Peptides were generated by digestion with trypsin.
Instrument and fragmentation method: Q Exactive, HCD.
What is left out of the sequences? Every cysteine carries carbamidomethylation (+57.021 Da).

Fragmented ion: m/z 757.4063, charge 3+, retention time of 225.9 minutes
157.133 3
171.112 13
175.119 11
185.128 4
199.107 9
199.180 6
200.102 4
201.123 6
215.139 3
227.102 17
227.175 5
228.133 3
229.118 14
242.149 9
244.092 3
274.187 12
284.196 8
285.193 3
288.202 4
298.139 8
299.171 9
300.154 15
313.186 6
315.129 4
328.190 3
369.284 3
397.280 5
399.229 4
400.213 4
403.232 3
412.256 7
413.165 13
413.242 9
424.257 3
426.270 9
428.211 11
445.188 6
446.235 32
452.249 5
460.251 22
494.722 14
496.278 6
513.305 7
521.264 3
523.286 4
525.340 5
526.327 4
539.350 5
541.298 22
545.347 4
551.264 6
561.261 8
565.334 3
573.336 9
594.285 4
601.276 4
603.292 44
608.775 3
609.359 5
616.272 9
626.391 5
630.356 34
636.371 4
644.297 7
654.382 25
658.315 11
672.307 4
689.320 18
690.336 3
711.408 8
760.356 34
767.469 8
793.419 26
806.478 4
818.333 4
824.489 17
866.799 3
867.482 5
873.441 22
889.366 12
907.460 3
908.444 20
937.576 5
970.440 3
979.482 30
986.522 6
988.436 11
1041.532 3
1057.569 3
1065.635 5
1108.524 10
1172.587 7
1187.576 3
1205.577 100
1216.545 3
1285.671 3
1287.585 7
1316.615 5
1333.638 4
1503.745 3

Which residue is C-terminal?
R (arginine).

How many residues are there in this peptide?
Residue count: 22.

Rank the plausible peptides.
LDAAGLLIGLQPEADYGLGEVR, 99%

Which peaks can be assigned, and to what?
mz,ion
175.119,y_1
274.187,y_2
403.232,y_3
460.251,y_4
573.336,y_5
630.356,y_6
793.419,y_7
908.444,y_8
979.482,y_9
1108.524,y_10
1205.577,y_11
603.292,y_11++
1333.638,y_12
1503.745,y_14
229.118,b_2
300.154,b_3
428.211,b_5
541.298,b_6
654.382,b_7
767.469,b_8
824.489,b_9
937.576,b_10
1065.635,b_11
1187.576,y_11-H2O
594.285,y_11-H2O++
1316.615,y_12-NH3
658.315,y_12-H2O++
523.286,b_6-H2O
636.371,b_7-H2O
806.478,b_9-H2O
201.123,a_2
513.305,a_6
171.112,internal-GL
199.107,internal-PE-CO
199.180,internal-LL-CO
200.102,internal-AAG
227.102,internal-PE
227.175,internal-LL
228.133,internal-GLG
242.149,internal-LQ
284.196,internal-GLL
298.139,internal-PEA
299.171,internal-GLQ
313.186,internal-AAGL
315.129,internal-DAAG
397.280,internal-GLLI
412.256,internal-IGLQ
413.165,internal-PEAD
Probably mixed in: ICDQVSDAVLDALLAQDPSSR [z=3] - y_4 446.235, y_5 561.261, b_5 616.272, y_6 689.320, y_7 760.356, b_7 818.333, y_8 873.441, b_8 889.366, y_9 986.522, b_9 988.436, y_10 1057.569, y_11 1172.587, b_11 1216.545, y_12 1285.671, b_12 1287.585